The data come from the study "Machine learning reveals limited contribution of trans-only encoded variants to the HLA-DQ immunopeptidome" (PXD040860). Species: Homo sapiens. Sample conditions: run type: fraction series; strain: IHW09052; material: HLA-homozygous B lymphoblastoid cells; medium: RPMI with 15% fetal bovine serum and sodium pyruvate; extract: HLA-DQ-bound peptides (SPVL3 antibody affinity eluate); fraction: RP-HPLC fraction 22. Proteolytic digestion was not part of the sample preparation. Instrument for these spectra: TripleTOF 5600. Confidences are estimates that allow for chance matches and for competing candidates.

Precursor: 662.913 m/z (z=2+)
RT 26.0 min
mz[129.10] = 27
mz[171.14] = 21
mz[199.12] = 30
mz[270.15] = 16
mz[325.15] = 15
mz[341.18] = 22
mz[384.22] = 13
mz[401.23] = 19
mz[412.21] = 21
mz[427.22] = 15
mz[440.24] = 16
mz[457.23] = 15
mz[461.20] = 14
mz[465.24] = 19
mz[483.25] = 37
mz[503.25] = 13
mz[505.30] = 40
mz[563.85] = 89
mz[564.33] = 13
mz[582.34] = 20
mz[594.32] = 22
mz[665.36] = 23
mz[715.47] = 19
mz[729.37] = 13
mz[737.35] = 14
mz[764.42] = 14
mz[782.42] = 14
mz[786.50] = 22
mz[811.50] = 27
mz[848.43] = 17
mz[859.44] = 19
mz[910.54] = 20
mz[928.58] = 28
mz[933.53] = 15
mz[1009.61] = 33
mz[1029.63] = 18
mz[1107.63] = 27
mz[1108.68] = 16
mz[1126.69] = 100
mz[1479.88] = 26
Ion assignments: y7 at 715.47 | y8 at 786.50 | y10 at 928.58 | y11 at 1029.63 | y12 at 1126.69 | y12²⁺ at 563.85 | b12 at 1108.68 | int PTA at 270.15 | int PTAA at 341.18
Putative peptide: VVPTAAAAVSLKVV
Confidence: strong, 90%
Alternative assignments: none in contention
Chemical formula: C61H109N15O17; Monoisotopic mass: 1323.8126 Da; Cleavages seen: 6 of 13; Protein match: Complement C4-A (C4A, P0C0L4); Neutral mass: 1323.811 Da